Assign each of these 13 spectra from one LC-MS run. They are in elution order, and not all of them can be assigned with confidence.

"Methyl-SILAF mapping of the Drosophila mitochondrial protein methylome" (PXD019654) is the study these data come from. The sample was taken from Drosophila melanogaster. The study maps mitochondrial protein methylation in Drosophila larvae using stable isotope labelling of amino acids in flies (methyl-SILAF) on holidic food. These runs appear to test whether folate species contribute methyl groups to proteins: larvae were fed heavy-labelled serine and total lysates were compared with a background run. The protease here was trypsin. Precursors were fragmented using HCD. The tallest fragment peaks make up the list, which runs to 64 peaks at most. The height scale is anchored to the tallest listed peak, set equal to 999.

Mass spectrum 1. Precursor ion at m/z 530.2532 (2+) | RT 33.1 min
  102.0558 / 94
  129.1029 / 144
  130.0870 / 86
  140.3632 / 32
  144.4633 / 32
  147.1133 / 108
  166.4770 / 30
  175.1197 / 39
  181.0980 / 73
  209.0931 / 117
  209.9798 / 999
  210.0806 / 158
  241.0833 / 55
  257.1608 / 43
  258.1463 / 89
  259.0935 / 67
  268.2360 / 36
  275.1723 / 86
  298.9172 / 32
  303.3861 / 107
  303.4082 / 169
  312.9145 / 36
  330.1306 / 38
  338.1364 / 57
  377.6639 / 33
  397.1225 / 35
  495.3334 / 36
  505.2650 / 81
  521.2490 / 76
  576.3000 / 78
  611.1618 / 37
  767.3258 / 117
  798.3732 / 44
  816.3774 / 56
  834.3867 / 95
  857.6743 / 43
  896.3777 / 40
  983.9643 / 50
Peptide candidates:
1. QPEEATEQK (confident)
Annotated peaks: 129.1029 y1-H2O, 209.0931 b2-NH3, 767.3258 b7-H2O, 147.1133 y1, 834.3867 y7, 102.0558 imm(E), 258.1463 y2-NH3, 275.1723 y2, 130.0870 y1-NH3, 505.2650 y4, 576.3000 y5, 521.2490 precursor-H2O^2, 338.1364 b3-NH3, 816.3774 y7-H2O, 257.1608 y2-H2O, 330.1306 internal EEA

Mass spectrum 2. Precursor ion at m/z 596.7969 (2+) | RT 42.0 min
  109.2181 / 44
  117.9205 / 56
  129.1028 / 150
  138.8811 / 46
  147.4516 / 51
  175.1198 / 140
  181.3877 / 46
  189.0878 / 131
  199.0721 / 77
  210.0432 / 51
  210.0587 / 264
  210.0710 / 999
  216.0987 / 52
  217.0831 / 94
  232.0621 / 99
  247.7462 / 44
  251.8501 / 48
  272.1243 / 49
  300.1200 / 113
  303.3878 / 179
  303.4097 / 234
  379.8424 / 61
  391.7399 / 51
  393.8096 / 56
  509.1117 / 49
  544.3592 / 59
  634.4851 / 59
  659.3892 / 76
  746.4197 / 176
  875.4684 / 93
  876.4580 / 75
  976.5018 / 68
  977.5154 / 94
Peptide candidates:
1. DTTESDLKQR (confident)
Protein's organism: Drosophila melanogaster
Annotated peaks: 746.4197 y6, 175.1198 y1, 189.0878 a2, 300.1200 b3-H2O, 217.0831 b2, 875.4684 y7, 199.0721 b2-H2O, 659.3892 y5, 544.3592 y4

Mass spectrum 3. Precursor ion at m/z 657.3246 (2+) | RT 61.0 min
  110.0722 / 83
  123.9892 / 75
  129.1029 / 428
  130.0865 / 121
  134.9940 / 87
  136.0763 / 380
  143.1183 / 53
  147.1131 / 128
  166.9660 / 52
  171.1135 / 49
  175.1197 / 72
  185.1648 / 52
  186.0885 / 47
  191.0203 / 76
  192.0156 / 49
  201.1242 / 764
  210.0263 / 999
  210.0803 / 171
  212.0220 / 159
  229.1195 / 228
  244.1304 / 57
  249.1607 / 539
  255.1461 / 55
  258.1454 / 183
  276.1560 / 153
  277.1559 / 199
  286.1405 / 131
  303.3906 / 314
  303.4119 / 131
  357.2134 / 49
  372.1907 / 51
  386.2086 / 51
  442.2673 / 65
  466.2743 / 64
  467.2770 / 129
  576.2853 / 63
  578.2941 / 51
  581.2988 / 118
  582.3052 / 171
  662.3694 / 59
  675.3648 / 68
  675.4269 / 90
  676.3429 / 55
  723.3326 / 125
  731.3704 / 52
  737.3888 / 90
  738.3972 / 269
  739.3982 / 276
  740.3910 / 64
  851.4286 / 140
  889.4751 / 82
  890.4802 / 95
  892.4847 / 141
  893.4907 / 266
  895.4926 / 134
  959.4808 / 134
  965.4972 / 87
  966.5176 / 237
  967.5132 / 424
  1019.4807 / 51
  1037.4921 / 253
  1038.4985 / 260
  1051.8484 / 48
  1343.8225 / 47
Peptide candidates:
1. YLADKGQFDEK (confident)
Annotated peaks: 249.1607 a2, 129.1029 y1-H2O, 136.0763 imm(Y), 1038.4985 b9, 1037.4921 y9, 277.1559 b2, 258.1454 y2-H2O, 276.1560 y2, 851.4286 y7, 147.1131 y1, 723.3326 y6, 130.0865 y1-NH3, 1019.4807 y9-H2O, 372.1907 internal ADKG

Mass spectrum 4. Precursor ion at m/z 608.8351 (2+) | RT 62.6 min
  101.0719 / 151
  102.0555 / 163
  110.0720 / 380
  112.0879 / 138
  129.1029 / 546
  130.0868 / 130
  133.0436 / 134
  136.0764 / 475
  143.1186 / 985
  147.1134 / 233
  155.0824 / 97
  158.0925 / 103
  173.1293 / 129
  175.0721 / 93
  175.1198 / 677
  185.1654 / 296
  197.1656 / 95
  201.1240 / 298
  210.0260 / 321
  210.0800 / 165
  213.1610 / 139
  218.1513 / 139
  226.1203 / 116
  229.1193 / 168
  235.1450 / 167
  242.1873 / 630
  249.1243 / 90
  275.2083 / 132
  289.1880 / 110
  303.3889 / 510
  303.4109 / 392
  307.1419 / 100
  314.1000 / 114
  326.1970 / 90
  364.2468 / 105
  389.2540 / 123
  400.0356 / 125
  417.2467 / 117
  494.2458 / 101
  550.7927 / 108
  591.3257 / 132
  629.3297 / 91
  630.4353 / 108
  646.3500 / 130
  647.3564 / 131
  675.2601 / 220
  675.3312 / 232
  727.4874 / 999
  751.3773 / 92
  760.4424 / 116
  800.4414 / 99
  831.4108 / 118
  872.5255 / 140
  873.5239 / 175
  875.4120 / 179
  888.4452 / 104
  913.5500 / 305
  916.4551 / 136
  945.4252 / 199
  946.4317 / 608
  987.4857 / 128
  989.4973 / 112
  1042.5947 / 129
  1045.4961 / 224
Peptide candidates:
1. SSEGEPLKTLR (confident)
Annotated peaks: 727.4874 y6, 175.1198 y1, 913.5500 y8, 102.0555 imm(E), 112.0879 imm(R-NH3), 1042.5947 y9, 389.2540 y3, 630.4353 y5, 364.2468 y6^2, 158.0925 y1-NH3, 175.0721 b2

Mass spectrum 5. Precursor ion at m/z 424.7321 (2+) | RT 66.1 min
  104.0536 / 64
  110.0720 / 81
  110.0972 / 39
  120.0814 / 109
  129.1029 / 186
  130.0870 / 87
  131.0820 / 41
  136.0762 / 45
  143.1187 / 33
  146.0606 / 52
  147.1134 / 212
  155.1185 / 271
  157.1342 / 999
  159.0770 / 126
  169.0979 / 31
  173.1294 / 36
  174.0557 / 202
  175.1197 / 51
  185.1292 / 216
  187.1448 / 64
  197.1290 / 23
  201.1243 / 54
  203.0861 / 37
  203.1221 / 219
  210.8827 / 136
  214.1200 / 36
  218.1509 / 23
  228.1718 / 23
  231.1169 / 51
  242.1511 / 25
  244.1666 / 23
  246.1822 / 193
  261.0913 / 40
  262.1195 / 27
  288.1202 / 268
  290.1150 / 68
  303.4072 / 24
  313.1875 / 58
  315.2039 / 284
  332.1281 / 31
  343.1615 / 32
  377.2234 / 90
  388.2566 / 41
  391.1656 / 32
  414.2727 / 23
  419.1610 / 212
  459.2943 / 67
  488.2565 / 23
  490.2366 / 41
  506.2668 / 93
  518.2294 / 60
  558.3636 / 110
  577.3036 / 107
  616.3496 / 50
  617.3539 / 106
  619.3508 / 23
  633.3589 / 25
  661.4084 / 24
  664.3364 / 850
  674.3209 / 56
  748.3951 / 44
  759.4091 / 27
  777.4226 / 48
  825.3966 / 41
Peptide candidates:
1. ALSAEMVK (confident)
Protein's organism: Drosophila melanogaster
Annotated peaks: 157.1342 a2, 664.3364 y6, 288.1202 internal SAE, 203.1221 internal MV-CO, 185.1292 b2, 419.1610 internal SAEM, 147.1134 y1, 246.1822 y2, 129.1029 y1-H2O, 159.0770 internal SA, 577.3036 y5, 506.2668 y4, 377.2234 y3, 130.0870 y1-NH3, 104.0536 imm(M), 201.1243 internal LS, 231.1169 internal MV, 777.4226 y7, 131.0820 internal SA-CO, 261.0913 internal EM, 173.1294 internal LS-CO, 332.1281 internal AEM, 759.4091 y7-H2O, 244.1666 a3, 228.1718 y2-H2O, 488.2565 y4-H2O

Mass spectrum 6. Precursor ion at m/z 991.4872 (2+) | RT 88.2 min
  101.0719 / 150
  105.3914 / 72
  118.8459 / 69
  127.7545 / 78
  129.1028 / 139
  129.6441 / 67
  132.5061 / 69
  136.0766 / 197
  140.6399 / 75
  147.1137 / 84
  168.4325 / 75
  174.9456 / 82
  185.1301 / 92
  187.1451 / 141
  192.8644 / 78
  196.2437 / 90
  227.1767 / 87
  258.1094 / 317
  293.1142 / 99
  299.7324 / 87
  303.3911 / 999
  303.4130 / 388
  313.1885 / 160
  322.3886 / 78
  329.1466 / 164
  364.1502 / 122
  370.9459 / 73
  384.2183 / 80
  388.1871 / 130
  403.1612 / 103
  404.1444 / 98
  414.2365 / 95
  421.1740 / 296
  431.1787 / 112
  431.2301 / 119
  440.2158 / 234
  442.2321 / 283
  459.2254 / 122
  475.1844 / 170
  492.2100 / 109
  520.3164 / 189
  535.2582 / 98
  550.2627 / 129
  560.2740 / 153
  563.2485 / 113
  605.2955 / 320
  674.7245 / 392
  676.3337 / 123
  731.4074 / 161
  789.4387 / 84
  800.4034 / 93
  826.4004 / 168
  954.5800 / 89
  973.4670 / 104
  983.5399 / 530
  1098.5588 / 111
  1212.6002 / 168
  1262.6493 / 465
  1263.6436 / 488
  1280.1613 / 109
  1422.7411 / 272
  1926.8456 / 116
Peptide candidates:
1. SDLDEPLNDPATGHPIYK (fairly confident)
Protein's organism: Drosophila melanogaster
Annotated peaks: 983.5399 y9, 1422.7411 y13, 136.0766 imm(Y), 520.3164 y4, 1212.6002 y11, 129.1028 y1-H2O, 431.1787 b4, 1098.5588 y10, 147.1137 y1

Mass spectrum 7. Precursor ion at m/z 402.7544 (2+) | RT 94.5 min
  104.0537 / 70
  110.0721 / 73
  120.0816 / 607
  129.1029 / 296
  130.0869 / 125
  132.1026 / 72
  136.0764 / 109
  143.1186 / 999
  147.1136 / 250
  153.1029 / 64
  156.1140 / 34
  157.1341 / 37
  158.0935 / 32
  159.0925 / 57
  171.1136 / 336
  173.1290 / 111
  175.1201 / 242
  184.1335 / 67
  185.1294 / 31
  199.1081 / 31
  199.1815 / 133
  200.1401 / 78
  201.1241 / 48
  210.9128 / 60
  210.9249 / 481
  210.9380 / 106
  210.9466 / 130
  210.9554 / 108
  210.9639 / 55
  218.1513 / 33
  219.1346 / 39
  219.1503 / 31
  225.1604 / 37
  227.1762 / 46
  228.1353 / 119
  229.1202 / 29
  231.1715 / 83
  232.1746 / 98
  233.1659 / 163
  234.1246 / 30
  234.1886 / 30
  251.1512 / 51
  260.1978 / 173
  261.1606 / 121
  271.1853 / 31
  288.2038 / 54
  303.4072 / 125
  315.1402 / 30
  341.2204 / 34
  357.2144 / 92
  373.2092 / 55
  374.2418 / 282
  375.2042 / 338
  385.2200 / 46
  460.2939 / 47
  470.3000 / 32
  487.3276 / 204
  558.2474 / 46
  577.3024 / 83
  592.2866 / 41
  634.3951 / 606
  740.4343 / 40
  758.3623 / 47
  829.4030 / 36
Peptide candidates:
1. AVFINLK (confident)
Annotated peaks: 143.1186 a2, 120.0816 imm(F), 634.3951 y5, 375.2042 internal FIN, 171.1136 b2, 129.1029 y1-H2O, 374.2418 y3, 147.1136 y1, 487.3276 y4, 260.1978 y2, 233.1659 internal FI-CO, 130.0869 y1-NH3, 261.1606 internal FI, 228.1353 internal IN, 357.2144 y3-NH3, 200.1401 internal IN-CO, 153.1029 b2-H2O, 341.2204 internal INL, 470.3000 y4-NH3

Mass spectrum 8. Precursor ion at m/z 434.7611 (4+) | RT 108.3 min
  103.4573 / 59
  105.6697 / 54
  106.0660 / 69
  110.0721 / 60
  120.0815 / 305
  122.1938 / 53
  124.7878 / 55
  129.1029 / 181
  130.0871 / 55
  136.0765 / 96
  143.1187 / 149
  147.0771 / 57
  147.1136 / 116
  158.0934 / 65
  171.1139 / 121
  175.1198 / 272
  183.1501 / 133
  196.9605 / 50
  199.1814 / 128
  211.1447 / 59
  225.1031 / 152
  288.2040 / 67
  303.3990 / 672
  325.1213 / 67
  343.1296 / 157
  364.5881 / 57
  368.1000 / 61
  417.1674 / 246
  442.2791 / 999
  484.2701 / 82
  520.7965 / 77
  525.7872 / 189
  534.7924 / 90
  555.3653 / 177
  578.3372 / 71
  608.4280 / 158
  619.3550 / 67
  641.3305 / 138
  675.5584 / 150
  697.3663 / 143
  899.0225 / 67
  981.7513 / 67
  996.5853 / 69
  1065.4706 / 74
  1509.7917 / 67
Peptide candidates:
1. RRGNLC[Carbamidomethyl]PITILPLGR (fairly confident)
Annotated peaks: 442.2791 y4, 175.1198 y1, 525.7872 b9-H2O^2, 555.3653 y5, 534.7924 b9^2, 158.0934 y1-NH3

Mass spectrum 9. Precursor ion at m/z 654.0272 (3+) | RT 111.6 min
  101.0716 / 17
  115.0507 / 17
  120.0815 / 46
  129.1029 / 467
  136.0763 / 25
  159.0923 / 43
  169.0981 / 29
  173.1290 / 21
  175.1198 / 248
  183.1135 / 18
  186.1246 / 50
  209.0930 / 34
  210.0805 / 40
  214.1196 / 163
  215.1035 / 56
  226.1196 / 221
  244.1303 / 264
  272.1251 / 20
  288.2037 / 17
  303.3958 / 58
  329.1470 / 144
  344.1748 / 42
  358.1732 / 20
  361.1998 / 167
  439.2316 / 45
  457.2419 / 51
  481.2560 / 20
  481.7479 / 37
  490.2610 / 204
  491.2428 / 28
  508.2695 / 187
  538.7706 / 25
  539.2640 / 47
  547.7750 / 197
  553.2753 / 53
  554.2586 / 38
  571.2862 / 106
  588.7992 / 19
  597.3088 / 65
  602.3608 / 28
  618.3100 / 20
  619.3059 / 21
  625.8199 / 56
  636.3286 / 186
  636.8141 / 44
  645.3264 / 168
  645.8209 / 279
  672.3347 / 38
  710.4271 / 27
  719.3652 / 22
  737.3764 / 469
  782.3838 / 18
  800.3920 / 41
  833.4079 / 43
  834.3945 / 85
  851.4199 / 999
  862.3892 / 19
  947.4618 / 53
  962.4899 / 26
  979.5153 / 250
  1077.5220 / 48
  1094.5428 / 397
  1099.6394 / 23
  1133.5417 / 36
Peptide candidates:
1. ISSPTGSKDLQMINISLR (tentative)
Annotated peaks: 175.1198 y1, 602.3608 y5, 173.1290 a2, 183.1135 b2-H2O, 101.0716 imm(Q), 288.2037 y2

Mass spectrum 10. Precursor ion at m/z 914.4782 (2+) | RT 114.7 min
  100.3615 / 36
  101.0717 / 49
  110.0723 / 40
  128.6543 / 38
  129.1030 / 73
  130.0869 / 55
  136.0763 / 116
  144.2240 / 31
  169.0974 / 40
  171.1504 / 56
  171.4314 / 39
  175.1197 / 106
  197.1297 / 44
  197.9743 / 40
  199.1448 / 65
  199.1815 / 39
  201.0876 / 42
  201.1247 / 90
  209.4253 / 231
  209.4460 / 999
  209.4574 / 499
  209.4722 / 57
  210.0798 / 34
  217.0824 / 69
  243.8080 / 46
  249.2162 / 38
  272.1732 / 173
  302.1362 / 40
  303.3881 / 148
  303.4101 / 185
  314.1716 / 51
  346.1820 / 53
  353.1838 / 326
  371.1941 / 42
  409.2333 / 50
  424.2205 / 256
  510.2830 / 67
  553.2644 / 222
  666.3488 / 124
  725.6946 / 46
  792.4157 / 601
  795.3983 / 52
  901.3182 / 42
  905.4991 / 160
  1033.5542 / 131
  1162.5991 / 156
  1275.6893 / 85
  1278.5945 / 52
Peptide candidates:
1. [Gln->pyro-Glu]-QLQAELEQLPNATHPR (confident)
Protein's organism: Drosophila melanogaster
Annotated peaks: 792.4157 y7, 353.1838 b3, 424.2205 b4, 553.2644 b5, 272.1732 y2, 905.4991 y8, 1162.5991 y10, 1033.5542 y9, 666.3488 b6, 175.1197 y1, 1275.6893 y11, 510.2830 y4, 795.3983 b7, 314.1716 internal AEL, 409.2333 y3, 101.0717 imm(Q), 197.1297 a2, 201.0876 internal AE, 371.1941 internal LEQ, 110.0723 imm(H)

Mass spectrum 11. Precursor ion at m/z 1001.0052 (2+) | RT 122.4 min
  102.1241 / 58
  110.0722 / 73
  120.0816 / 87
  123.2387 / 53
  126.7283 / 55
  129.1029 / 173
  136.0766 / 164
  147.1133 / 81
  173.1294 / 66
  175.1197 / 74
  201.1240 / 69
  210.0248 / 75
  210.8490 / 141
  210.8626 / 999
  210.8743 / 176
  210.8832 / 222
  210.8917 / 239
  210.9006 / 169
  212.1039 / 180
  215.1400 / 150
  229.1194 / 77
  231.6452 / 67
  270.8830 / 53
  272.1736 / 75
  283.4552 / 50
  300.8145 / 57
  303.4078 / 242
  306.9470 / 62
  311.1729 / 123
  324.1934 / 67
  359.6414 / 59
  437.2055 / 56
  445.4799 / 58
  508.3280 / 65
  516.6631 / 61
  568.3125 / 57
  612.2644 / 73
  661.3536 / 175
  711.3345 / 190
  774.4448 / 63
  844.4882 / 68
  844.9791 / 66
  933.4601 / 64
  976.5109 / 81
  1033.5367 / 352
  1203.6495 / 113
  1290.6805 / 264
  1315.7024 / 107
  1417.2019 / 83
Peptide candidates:
1. GDIDPNVSGIGMAISEQVAK (fairly confident)
Protein's organism: Drosophila melanogaster
Annotated peaks: 1033.5367 y10, 1290.6805 y13, 711.3345 b7, 661.3536 y6, 129.1029 y1-H2O, 311.1729 internal PNV, 1203.6495 y12, 976.5109 y9, 147.1133 y1, 612.2644 b6, 201.1240 y2-NH3, 774.4448 y7, 568.3125 internal PNVSGI

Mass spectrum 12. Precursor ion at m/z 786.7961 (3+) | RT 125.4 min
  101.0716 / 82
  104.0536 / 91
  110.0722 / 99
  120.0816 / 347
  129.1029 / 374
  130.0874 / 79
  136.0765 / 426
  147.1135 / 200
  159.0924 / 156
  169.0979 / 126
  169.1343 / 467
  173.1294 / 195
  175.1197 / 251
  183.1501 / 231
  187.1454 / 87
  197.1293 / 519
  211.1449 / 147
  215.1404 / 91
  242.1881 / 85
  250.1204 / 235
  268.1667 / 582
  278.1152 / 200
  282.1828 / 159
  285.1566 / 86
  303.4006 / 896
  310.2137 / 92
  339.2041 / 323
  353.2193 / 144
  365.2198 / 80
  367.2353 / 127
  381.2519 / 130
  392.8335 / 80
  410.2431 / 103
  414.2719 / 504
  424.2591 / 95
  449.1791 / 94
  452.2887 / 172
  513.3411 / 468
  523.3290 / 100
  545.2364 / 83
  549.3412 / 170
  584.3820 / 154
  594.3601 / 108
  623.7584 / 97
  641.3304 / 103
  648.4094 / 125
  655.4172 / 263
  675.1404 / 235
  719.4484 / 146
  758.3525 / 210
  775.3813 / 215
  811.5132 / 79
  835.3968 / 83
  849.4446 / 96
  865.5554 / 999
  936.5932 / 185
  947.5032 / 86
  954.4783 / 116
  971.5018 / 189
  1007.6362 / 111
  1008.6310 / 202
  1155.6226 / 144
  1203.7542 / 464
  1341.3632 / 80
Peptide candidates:
1. NYNGIAAAPVIAPVAAPLAAPVVAK (confident)
Annotated peaks: 865.5554 y9, 268.1667 internal APV, 513.3411 y5, 1203.7542 y13, 136.0765 imm(Y), 129.1029 y1-H2O, 339.2041 internal AAPV, 655.4172 y7, 250.1204 a2, 775.3813 b8, 758.3525 b8-NH3, 147.1135 y1, 278.1152 b2, 971.5018 b10, 936.5932 y10, 549.3412 internal PVAAPL, 282.1828 internal IAP, 584.3820 y6, 353.2193 internal AAPL, 1155.6226 b12, 381.2519 internal APVI, 367.2353 internal APVV, 954.4783 b10-NH3, 1007.6362 y11, 449.1791 b4, 310.2137 internal PVI, 285.1566 internal NGI, 545.2364 b5-NH3, 130.0874 y1-NH3

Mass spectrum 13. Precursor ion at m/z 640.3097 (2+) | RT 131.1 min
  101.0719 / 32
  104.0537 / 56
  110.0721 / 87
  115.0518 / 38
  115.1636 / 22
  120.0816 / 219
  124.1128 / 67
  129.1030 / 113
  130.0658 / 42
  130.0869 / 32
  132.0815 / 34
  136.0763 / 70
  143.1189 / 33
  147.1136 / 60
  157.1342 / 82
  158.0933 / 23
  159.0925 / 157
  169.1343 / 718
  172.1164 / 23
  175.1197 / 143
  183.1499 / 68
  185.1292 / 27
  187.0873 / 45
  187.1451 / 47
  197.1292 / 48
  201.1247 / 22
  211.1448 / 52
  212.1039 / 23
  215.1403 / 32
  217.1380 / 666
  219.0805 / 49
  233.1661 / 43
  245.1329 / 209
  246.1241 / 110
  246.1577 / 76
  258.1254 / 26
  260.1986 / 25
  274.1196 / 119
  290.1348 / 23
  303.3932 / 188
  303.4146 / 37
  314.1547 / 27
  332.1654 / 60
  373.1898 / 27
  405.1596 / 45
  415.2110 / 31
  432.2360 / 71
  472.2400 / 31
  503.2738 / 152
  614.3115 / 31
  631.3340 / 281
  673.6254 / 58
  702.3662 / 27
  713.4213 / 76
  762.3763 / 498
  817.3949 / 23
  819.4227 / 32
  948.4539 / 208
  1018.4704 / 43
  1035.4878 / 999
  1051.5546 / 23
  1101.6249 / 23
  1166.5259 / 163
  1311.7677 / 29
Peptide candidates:
1. IMSWMQAWAR (confident)
Annotated peaks: 1035.4878 y8, 217.1380 a2, 762.3763 y6, 631.3340 y5, 245.1329 b2, 948.4539 y7, 1166.5259 y9, 159.0925 imm(W), 503.2738 y4, 175.1197 y1, 274.1196 internal SW, 246.1241 internal SW-CO, 246.1577 y2, 432.2360 y3, 332.1654 b3, 104.0537 imm(M), 219.0805 internal MS, 405.1596 internal MSW, 101.0719 imm(Q), 415.2110 y3-NH3, 614.3115 y5-NH3, 314.1547 b3-H2O, 258.1254 internal AW, 158.0933 y1-NH3